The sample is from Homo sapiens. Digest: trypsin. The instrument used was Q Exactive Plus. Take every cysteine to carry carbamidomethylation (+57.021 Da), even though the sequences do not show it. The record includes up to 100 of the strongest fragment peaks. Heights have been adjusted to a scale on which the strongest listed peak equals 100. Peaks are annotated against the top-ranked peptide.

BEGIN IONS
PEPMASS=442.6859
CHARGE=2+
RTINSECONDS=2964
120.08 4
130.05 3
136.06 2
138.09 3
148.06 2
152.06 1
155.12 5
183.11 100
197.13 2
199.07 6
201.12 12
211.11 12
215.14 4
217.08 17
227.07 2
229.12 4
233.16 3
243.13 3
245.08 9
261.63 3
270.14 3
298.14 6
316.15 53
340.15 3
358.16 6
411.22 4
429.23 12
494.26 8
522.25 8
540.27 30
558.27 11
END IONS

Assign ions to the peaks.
[(148.06, "y1"), (229.12, "b2"), (358.16, "b3"), (130.05, "y1-H2O"), (217.08, "y2-H3PO4"), (316.15, "y3-H3PO4"), (429.23, "y4-H3PO4"), (558.27, "y5-H3PO4"), (211.11, "b2-H2O"), (340.15, "b3-H2O"), (201.12, "a2")]

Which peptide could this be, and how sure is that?
EVELVS(ph)E (very high)